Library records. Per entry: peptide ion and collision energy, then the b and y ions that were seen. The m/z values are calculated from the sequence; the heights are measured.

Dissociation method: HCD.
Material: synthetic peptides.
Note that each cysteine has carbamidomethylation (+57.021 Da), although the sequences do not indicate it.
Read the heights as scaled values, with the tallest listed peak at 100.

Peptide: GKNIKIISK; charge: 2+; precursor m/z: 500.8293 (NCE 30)
147.113	31	y1
186.124	80	b2
234.145	56	y2
300.167	21	b3
347.229	24	y3
408.271	29	y7++
413.251	20	b4
460.313	23	y4
472.319	13	y8++
541.346	9	b5
588.408	46	y5
654.430	22	b6
701.492	38	y6
767.514	31	b7
815.535	100	y7
854.546	23	b8

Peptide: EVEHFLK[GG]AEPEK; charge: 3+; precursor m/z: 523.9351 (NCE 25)
147.113	16	y1
229.118	6	b2
276.155	3	y2
373.208	85	y3
408.217	43	y6++
464.759	9	y7++
495.220	2	b4
499.259	92	b7++
502.251	27	y4
534.777	2	b8++
538.293	8	y8++
573.288	100	y5
599.299	4	b9++
606.822	19	y9++
642.288	5	b5
671.344	56	y10++
712.346	4	b11++
720.878	11	y11++
755.372	20	b6
815.426	20	y6
928.510	2	y7
1075.578	3	y8

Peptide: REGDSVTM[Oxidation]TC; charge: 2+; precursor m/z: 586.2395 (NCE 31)
179.048	60	y1
280.096	100	y2
427.132	11	y3
458.199	14	b4
497.219	6	b9++
528.179	10	y4
545.231	51	b5
644.300	59	b6
745.348	49	b7
892.383	51	b8
993.431	20	b9

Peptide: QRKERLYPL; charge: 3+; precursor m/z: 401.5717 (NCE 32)
132.102	7	y1
229.155	28	y2
285.167	2	b2
349.706	31	b5++
406.248	33	b6++
487.780	100	b7++
536.307	2	b8++
542.305	2	b4